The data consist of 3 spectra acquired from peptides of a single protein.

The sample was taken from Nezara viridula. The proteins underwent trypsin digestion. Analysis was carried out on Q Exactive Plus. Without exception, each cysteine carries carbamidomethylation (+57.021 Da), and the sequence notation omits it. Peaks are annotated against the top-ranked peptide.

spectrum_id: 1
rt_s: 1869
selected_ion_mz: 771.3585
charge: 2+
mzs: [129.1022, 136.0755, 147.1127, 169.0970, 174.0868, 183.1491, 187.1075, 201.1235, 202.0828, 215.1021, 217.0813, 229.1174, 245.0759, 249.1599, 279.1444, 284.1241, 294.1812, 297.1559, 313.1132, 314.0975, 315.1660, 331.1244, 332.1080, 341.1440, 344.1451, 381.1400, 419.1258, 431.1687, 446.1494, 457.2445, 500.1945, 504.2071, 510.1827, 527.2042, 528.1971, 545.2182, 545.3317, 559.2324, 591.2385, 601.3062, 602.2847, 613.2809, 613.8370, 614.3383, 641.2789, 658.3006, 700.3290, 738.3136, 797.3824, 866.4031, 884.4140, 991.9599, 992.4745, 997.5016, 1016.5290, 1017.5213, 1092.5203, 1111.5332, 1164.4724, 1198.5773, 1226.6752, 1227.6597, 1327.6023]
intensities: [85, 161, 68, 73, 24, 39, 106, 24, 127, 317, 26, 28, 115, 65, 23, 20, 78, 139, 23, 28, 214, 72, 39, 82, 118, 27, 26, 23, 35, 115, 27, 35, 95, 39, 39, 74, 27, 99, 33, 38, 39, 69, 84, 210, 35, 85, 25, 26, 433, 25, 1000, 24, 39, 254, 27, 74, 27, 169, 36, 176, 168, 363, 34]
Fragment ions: 147.1127 -> y1, 294.1812 -> y2, 457.2445 -> y3, 700.3290 -> y5, 797.3824 -> y6, 884.4140 -> y7, 997.5016 -> y8, 1111.5332 -> y9, 1198.5773 -> y10, 215.1021 -> b2, 344.1451 -> b3, 545.2182 -> b5, 658.3006 -> b6, 129.1022 -> y1-H2O, 866.4031 -> y7-H2O, 527.2042 -> b5-H2O, 528.1971 -> b5-NH3, 641.2789 -> b6-NH3, 187.1075 -> a2, 174.0868 -> int SN-CO, 201.1235 -> int IS, 202.0828 -> int SN, 217.0813 -> int ES, 245.0759 -> int DE, 297.1559 -> int SNI-H2O, 313.1132 -> int ESN-H2O, 314.0975 -> int DES-H2O, 315.1660 -> int SNI, 331.1244 -> int ESN, 332.1080 -> int DES, 341.1440 -> int PNE, 446.1494 -> int DESN, 504.2071 -> int PNEY, 136.0755 -> imm. Y
Match: VDESNISPNEYFK
Conf.: 99%

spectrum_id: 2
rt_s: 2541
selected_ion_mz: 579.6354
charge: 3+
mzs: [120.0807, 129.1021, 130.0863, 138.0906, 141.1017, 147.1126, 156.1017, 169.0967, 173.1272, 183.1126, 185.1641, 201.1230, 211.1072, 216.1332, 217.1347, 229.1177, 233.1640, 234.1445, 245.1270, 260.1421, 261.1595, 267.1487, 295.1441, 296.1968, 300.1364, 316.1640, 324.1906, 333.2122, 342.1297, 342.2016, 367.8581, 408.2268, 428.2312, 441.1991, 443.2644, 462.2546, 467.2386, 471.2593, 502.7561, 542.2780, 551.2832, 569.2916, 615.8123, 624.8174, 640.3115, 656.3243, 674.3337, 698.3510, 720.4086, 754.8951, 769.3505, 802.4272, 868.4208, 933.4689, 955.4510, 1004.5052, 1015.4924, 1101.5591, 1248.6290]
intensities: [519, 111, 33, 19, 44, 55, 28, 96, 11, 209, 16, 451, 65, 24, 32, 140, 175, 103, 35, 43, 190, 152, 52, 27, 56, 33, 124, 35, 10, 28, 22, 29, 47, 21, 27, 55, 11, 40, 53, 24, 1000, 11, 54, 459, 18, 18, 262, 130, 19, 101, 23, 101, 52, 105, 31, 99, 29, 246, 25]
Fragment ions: 147.1126 -> y1, 234.1445 -> y2, 333.2122 -> y3, 462.2546 -> y4, 674.3337 -> y6, 802.4272 -> y7, 933.4689 -> y8, 467.2386 -> y8(2+), 1004.5052 -> y9, 502.7561 -> y9(2+), 1101.5591 -> y10, 551.2832 -> y10(2+), 1248.6290 -> y11, 624.8174 -> y11(2+), 698.3510 -> y12(2+), 754.8951 -> y13(2+), 229.1177 -> b2, 342.2016 -> b3, 129.1021 -> y1-H2O, 130.0863 -> y1-NH3, 216.1332 -> y2-H2O, 656.3243 -> y6-H2O, 542.2780 -> y10-H2O(2+), 615.8123 -> y11-H2O(2+), 211.1072 -> b2-H2O, 324.1906 -> b3-H2O, 471.2593 -> b4-H2O, 201.1230 -> a2, 141.1017 -> int PA-CO, 169.0967 -> int PA, 217.1347 -> int FP-CO, 233.1640 -> int LF-CO, 245.1270 -> int FP, 260.1421 -> int MK, 261.1595 -> int LF, 267.1487 -> int FF-CO, 295.1441 -> int FF, 300.1364 -> int PAM, 316.1640 -> int FPA, 342.1297 -> int PDE, 408.2268 -> int LFF, 428.2312 -> int PAMK, 441.1991 -> int PDEV, 640.3115 -> int PAMKPD, 120.0807 -> imm. F
Match: EVLFFPAMKPDEVSK
Conf.: 99%

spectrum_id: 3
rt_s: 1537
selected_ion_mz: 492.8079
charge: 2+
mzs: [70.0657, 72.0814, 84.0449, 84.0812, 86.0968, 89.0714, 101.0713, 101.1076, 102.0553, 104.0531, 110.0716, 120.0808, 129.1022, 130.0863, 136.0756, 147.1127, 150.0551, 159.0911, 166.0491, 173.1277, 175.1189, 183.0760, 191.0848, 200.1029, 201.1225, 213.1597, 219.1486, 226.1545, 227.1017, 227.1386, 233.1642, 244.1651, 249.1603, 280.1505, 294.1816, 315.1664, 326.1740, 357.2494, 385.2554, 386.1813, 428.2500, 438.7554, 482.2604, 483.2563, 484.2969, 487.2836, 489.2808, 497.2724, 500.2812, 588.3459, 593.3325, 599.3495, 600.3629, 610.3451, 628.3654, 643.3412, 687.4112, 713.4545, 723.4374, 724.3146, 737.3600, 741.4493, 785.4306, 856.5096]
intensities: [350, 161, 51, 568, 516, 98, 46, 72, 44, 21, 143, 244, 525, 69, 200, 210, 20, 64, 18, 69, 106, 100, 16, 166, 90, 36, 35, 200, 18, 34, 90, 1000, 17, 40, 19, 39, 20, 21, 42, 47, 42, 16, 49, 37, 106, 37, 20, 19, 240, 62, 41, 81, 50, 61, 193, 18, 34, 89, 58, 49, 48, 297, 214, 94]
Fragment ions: 147.1127 -> y1, 244.1651 -> y2, 357.2494 -> y3, 856.5096 -> y8, 315.1664 -> b3, 428.2500 -> b4, 628.3654 -> b6, 741.4493 -> b7, 129.1022 -> y1-H2O, 130.0863 -> y1-NH3, 226.1545 -> y2-H2O, 227.1386 -> y2-NH3, 497.2724 -> b5-H2O, 723.4374 -> b7-H2O, 101.1076 -> a1, 713.4545 -> a7, 484.2969 -> parent-NH3(2+), 173.1277 -> int LS-CO, 201.1225 -> int LS, 70.0657 -> imm. P, 84.0449 -> imm. E-H2O, 84.0812 -> imm. K-NH3, 86.0968 -> imm. L/I, 102.0553 -> imm. E
Match: KGELSLIPK
Conf.: 99%
Probable co-eluting peptide: AQWVPVER/2 at m/z 492.77, with 175.1189 -> y1, 200.1029 -> b2, 386.1813 -> b3, 500.2812 -> y4, 599.3495 -> y5, 785.4306 -> y6

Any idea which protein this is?
Lysine--tRNA ligase (NEZAVI_LOCUS6027, A0A9P0H5M2).

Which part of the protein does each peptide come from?
VDESNISPNEYFK (68-80), KGELSLIPK (195-203), EVLFFPAMKPDEVSK (568-582).

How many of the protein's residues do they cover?
37 of its 591 residues (6%).